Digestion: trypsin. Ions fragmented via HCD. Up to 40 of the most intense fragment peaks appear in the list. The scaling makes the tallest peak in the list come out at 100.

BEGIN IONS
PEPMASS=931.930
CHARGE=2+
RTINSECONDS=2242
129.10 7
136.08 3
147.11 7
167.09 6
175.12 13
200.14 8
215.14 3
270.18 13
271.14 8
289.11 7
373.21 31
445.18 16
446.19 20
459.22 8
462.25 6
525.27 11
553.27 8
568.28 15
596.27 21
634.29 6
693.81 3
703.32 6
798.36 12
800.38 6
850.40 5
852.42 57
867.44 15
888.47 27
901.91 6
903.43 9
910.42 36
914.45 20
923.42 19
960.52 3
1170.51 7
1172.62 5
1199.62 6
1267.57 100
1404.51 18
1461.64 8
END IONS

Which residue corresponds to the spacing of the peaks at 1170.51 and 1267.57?
The separation is 97.06, consistent with proline (P) at residue mass 97.05.

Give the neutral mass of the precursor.
1861.845 Da, found by subtracting 1.00728 from the m/z and multiplying the difference by 2.

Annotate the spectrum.
175.12  y1
798.36  y6
1170.51  y10
1267.57  y11
634.29  y11^2+
1461.64  y13
289.11  b3
459.22  b5
596.27  b6
693.81  y12-18^2+
568.28  a6
923.42  prec-17^2+
136.08  Y immonium

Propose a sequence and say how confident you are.
(carb)-SGTLGHPGSLDETTYER (99%)

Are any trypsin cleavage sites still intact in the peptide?
Zero.

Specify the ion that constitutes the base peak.
That peak, m/z 1267.57, is y11: the last 11 residues (PGSLDETTYER), charge 1+.

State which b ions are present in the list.
b3, b5 and b6.

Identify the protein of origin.
Frataxin, mitochondrial (FXN, Q16595), residues 81 to 97.